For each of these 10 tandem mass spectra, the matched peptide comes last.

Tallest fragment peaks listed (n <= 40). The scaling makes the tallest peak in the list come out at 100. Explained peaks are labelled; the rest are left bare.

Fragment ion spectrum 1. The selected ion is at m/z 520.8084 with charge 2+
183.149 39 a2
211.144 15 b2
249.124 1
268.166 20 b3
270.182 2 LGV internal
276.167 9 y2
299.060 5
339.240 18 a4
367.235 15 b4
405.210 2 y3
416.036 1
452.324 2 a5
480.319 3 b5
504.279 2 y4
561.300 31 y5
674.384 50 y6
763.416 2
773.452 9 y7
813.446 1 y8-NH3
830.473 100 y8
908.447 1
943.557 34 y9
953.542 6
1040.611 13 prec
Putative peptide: PLGVIGVETR (prob. 0.99)
Neutral mass: 1039.602 Da | Peptide ends: one end was not made by the enzyme

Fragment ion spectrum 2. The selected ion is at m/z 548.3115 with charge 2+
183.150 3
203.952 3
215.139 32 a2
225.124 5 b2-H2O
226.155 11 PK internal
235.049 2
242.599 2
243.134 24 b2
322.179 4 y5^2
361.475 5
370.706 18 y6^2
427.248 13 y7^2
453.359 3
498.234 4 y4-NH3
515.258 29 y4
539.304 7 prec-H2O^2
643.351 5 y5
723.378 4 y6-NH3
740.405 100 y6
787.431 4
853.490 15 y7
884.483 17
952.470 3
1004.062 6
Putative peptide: EILPKPNER (prob. 0.99)
Neutral mass: 1094.608 Da | Peptide ends: one end was not made by the enzyme

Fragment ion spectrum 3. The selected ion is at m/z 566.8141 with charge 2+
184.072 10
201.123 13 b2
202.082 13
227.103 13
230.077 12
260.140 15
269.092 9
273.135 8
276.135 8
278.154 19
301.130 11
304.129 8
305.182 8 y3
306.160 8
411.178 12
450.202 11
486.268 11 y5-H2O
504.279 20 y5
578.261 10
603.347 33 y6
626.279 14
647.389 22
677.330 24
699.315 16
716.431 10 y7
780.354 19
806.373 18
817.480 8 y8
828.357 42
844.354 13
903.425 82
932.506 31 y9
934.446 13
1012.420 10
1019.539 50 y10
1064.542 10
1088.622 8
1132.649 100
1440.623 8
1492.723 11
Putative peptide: ISS(+27.99)TIVAQSAK (prob. 0.90)
Neutral mass: 1131.614 Da

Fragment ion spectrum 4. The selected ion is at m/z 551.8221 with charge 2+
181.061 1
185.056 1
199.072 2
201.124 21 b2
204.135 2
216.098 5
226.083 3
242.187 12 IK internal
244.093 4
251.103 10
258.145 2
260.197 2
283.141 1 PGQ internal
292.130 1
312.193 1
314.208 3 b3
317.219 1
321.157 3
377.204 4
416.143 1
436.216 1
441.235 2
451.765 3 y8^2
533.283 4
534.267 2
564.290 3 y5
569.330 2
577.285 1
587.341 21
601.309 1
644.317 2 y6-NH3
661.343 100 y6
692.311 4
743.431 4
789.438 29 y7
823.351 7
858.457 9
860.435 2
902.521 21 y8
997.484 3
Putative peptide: TVIKPGQFGR (prob. 0.85); else something unlisted (prob. 0.15)
Neutral mass: 1101.630 Da | Peptide ends: one end was not made by the enzyme

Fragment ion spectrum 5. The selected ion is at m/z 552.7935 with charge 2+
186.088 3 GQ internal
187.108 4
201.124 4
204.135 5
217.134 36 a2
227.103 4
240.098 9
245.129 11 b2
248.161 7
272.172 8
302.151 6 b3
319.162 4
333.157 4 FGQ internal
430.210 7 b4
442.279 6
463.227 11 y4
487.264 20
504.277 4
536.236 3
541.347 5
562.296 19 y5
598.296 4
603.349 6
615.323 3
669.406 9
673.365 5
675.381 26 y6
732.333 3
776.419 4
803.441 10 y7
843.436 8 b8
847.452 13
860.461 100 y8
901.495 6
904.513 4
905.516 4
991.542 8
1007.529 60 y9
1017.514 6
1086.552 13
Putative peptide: PFGQLVNSSR (prob. 0.99)
Neutral mass: 1103.572 Da

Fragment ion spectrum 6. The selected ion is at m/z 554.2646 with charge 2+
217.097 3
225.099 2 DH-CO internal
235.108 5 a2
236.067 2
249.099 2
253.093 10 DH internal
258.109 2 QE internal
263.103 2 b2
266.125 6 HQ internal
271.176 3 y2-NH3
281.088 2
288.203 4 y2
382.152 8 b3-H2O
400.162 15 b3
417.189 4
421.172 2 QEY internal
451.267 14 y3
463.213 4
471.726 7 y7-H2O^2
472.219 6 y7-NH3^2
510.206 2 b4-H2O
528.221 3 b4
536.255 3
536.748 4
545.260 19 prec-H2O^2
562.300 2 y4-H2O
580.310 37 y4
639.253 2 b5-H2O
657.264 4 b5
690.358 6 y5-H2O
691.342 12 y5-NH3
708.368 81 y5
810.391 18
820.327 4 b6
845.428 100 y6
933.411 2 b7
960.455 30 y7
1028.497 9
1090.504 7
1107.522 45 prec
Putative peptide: FDHQEYLR (prob. 0.99)
Neutral mass: 1106.515 Da | Peptide ends: one end was not made by the enzyme

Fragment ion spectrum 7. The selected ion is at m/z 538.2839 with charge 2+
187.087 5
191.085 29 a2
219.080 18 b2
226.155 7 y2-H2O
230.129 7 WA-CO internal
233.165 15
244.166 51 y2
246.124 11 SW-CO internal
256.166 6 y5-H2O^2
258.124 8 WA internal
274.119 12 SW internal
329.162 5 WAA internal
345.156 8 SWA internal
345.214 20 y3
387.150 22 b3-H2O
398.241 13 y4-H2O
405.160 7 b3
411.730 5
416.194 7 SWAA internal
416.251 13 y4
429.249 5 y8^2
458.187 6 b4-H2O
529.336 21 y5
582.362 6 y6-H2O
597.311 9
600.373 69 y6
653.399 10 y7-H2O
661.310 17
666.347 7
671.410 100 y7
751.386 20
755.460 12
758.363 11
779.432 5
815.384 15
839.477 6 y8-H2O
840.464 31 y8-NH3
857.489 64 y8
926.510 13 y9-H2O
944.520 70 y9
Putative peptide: MSWAAIATPK (prob. 0.99)
Neutral mass: 1074.553 Da

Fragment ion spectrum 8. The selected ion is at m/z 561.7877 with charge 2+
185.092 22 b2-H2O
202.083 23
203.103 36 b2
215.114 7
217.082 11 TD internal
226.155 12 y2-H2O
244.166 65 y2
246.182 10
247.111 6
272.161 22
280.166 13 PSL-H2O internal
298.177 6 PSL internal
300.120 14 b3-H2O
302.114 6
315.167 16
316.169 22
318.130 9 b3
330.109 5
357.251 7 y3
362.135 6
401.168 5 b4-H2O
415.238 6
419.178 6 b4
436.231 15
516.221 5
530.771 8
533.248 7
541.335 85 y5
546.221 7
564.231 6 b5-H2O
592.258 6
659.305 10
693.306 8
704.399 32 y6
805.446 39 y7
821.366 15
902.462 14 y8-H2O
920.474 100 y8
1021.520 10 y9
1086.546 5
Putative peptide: TTDTYPSLPK (prob. 0.99)
Neutral mass: 1121.561 Da

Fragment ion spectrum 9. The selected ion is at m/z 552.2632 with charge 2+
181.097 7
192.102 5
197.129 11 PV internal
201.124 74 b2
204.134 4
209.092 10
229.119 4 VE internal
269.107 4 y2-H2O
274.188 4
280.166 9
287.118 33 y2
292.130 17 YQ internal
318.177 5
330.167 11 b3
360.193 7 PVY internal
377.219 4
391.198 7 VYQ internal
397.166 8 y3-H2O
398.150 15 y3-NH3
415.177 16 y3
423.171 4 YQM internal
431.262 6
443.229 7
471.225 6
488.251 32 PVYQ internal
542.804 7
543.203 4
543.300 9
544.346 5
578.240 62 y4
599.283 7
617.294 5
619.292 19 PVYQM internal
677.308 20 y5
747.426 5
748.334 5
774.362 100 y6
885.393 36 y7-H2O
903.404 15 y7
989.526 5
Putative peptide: TVEPVYQMH (prob. 0.99)
Neutral mass: 1102.512 Da | Peptide ends: one end was not made by the enzyme

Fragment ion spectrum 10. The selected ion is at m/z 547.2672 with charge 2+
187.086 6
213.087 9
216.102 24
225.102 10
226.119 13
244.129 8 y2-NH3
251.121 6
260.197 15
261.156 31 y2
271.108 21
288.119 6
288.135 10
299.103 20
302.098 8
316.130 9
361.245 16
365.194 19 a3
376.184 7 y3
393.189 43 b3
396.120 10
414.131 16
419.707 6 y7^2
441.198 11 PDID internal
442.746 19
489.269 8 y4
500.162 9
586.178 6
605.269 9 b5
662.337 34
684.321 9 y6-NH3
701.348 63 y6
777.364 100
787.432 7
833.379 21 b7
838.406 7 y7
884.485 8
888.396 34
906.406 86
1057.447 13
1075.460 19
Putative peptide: (+27.99)-NLHPDIDNK (prob. 0.85); else something unlisted (prob. 0.15)
Neutral mass: 1092.520 Da

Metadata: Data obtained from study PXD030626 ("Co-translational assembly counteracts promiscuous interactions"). Derived from Saccharomyces cerevisiae. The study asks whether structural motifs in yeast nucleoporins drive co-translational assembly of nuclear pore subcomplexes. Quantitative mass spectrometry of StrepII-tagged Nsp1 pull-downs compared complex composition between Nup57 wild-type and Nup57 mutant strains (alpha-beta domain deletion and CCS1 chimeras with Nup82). The peptides come from proteins digested with trypsin. The instrument was Orbitrap Fusion Lumos. Fragments with a clear isotope pattern were recalculated as singly charged ions.